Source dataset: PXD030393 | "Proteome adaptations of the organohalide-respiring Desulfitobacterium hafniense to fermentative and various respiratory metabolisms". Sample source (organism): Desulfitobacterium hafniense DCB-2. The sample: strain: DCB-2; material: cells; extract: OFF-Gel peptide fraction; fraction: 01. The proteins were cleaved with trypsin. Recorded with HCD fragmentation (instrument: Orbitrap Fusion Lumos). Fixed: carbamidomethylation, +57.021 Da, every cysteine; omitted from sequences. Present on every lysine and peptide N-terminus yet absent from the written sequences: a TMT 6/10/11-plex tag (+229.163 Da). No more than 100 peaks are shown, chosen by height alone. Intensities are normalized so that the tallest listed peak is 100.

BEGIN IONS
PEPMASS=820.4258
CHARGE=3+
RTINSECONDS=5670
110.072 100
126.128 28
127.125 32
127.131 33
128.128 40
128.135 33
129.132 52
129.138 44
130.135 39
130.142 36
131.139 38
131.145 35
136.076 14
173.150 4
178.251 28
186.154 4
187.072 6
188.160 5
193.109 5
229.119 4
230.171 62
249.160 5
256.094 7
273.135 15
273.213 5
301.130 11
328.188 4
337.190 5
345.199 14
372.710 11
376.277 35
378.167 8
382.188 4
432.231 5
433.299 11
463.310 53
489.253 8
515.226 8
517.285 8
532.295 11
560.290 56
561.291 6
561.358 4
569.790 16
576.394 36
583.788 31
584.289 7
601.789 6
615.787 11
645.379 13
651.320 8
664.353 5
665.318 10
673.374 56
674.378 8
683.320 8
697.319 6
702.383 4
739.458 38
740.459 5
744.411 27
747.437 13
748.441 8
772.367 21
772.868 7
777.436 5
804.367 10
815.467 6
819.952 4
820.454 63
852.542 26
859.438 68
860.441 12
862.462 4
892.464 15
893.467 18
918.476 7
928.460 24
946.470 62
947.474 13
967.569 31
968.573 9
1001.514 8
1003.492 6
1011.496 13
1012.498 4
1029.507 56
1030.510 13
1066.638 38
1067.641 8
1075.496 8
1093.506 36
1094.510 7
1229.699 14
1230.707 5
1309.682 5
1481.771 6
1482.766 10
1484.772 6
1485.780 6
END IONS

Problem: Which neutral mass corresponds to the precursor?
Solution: Computed: 2458.256 Da. Method: (m/z − 1.00728) × 3.

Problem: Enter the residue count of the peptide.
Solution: The peptide is 18 residues long.

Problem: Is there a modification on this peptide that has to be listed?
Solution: Yes, list oxidation on M9.

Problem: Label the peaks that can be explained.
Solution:
- H immonium, 110.072
- tag reporter, 126.128
- tag reporter, 127.125
- tag reporter, 127.131
- tag reporter, 128.128
- tag reporter, 128.135
- tag reporter, 129.132
- tag reporter, 129.138
- tag reporter, 130.135
- tag reporter, 130.142
- tag reporter, 131.139
- tag reporter, 131.145
- Y immonium, 136.076
- int. AD, 187.072
- int. DL, 229.119
- whole tag, 230.171
- int. HY-CO, 273.135
- int. HY, 301.130
- int. VDL, 328.188
- b1, 345.199
- y1, 376.277
- int. YVD, 378.167
- b2, 432.231
- y2, 463.310
- b3, 489.253
- int. HYVD, 515.226
- a4, 532.295
- b4, 560.290
- b4 iso1, 561.291
- y3, 576.394
- b10 2+, 615.787
- a5, 645.379
- b5, 673.374
- b5 iso1, 674.378
- b11 2+, 697.319
- y4, 739.458
- y4 iso1, 740.459
- b6, 744.411
- b13 2+, 804.367
- y5, 852.542
- b7, 859.438
- b7 iso1, 860.441
- a8, 918.476
- b8-H2O, 928.460
- b8, 946.470
- b8 iso1, 947.474
- y6, 967.569
- y6 iso1, 968.573
- b9-CH4SO, 1029.507
- b9-CH4SO iso1, 1030.510
- y7, 1066.638
- y7 iso1, 1067.641
- b9-H2O, 1075.496
- b9, 1093.506
- b9 iso1, 1094.510
- y8, 1229.699
- y8 iso1, 1230.707

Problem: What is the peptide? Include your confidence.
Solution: DSGAIADSM[Oxidation]HYVDLYISK
Reliability: 99%
Alternative assignments: none close